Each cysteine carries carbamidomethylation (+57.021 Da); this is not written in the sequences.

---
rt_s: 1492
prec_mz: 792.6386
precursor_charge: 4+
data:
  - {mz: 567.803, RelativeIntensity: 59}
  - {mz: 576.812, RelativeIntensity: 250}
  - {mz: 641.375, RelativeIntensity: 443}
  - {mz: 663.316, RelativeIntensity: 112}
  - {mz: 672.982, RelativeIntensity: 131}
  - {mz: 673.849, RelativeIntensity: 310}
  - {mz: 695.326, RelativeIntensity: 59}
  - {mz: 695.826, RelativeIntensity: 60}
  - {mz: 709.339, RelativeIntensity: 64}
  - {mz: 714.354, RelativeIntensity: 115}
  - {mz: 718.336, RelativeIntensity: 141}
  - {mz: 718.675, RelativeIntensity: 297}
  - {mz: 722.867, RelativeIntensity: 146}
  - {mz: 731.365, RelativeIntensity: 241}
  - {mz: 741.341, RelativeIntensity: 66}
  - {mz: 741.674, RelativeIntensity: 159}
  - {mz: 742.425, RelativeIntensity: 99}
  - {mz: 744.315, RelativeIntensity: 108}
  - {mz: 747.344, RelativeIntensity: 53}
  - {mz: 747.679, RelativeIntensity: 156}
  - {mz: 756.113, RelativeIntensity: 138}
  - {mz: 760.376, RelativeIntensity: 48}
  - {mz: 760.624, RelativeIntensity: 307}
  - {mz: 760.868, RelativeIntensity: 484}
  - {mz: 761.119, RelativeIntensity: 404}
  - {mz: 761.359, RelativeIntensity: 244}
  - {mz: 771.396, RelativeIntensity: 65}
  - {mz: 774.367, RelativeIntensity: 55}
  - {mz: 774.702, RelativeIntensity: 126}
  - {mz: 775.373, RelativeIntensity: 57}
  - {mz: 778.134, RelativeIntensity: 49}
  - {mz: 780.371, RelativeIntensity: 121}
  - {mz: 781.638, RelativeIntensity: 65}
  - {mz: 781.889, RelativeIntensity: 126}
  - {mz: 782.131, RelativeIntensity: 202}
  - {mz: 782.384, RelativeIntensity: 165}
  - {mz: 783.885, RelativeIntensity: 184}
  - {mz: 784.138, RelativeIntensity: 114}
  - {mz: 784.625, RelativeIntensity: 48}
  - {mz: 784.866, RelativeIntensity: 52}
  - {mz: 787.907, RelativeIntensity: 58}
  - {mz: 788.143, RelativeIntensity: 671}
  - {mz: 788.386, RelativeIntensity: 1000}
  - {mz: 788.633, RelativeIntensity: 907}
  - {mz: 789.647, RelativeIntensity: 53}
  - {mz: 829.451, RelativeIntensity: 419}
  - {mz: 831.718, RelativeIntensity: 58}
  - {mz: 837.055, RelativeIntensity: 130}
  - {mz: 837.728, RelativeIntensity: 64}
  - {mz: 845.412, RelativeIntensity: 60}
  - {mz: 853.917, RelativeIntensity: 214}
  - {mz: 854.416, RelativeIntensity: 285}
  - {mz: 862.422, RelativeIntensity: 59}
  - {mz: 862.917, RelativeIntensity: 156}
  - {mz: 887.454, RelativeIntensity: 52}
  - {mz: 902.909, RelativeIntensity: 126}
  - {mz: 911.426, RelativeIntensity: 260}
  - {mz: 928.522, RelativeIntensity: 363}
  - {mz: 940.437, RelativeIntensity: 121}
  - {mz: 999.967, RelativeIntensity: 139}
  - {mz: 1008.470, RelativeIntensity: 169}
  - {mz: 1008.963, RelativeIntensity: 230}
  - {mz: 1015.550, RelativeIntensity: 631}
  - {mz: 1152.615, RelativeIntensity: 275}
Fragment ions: 641.375 y6 | 742.425 y7 | 829.451 y8 | 928.522 y9 | 1015.550 y10 | 1152.615 y11 | 576.812 y11++ | 673.849 y13++ | 731.365 y14++ | 862.422 y16++ | 722.867 b14++ | 853.917 b16++ | 911.426 b17++ | 1008.470 b19++ | 718.336 b20+++ | 747.344 b21+++ | 780.371 b22+++ | 567.803 y11-H2O++ | 714.354 b14-NH3++ | 845.412 b16-NH3++ | 902.909 b17-NH3++ | 999.967 b19-NH3++ | 788.143 p-H2O++++ | 788.386 p-NH3++++ | 718.675 b20+++ isotope | 788.633 p-NH3++++ isotope | 854.416 b16++ isotope | 1008.963 b19++ isotope
Peptide matches:
1) RRRATSPSSSVSGDFDDGHHSVSTPGPSRK 90%
PTMs: none
Chemical formula: C129H207N47O47
Monoisotopic mass: 3166.5252 Da
Bond coverage: 9 of 29
Observed mass: 3166.525 Da
Residues the ladder does not order: R1-D14, F15-D16, G18-H19, P25-K30

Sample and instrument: Species: Homo sapiens. Sample conditions: strain: U2OS; treatment: hydroxyurea; time: 24 h; extract: His10-SUMO-2 conjugate purification (denaturing). Protease for the digest: trypsin. Which fragmentation method? HCD.